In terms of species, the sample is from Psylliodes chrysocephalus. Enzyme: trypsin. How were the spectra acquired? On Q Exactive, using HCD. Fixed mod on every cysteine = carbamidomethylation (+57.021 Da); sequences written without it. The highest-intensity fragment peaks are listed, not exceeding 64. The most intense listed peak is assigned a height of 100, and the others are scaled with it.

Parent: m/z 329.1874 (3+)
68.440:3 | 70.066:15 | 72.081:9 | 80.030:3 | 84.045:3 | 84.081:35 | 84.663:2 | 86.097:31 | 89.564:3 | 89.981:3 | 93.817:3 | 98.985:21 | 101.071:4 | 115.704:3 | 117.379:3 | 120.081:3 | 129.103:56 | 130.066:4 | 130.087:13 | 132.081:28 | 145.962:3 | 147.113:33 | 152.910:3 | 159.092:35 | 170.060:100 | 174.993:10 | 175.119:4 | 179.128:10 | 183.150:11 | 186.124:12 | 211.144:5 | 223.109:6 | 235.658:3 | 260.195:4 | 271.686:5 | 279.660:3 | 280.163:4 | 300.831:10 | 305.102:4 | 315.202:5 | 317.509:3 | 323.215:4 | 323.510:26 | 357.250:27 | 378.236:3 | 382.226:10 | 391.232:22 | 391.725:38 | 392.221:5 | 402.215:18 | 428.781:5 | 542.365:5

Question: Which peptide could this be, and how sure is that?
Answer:
1. WQEGKPIK (90%)

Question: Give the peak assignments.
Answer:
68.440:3 [?] | 70.066:15 [imm(P)] | 72.081:9 [?] | 80.030:3 [?] | 84.045:3 [imm(E-H2O)] | 84.081:35 [imm(K-NH3)] | 84.663:2 [?] | 86.097:31 [imm(L/I)] | 89.564:3 [?] | 89.981:3 [?] | 93.817:3 [?] | 98.985:21 [?] | 101.071:4 [imm(Q)] | 115.704:3 [?] | 117.379:3 [?] | 120.081:3 [?] | 129.103:56 [y(1)-H2O] | 130.066:4 [?] | 130.087:13 [y(1)-NH3] | 132.081:28 [?] | 145.962:3 [?] | 147.113:33 [y(1)] | 152.910:3 [?] | 159.092:35 [imm(W)] | 170.060:100 [?] | 174.993:10 [?] | 175.119:4 [?] | 179.128:10 [y(3)^2+] | 183.150:11 [?] | 186.124:12 [?] | 211.144:5 [?] | 223.109:6 [?] | 235.658:3 [?] | 260.195:4 [y(2)] | 271.686:5 [y(5)^2+] | 279.660:3 [?] | 280.163:4 [?] | 300.831:10 [?] | 305.102:4 [?] | 315.202:5 [?] | 317.509:3 [?] | 323.215:4 [?] | 323.510:26 [prec-NH3^3+] | 357.250:27 [y(3)] | 378.236:3 [?] | 382.226:10 [?] | 391.232:22 [y(7)-H2O^2+] | 391.725:38 [y(7)-NH3^2+] | 392.221:5 [?] | 402.215:18 [?] | 428.781:5 [?] | 542.365:5 [y(5)]

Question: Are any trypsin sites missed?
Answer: None present.

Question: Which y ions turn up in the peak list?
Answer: y1, y2, y3 and y5.

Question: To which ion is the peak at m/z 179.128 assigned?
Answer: m/z: 179.128 | Ion: y(3)^2+ | Description: the last 3 residues (PIK), charge 2+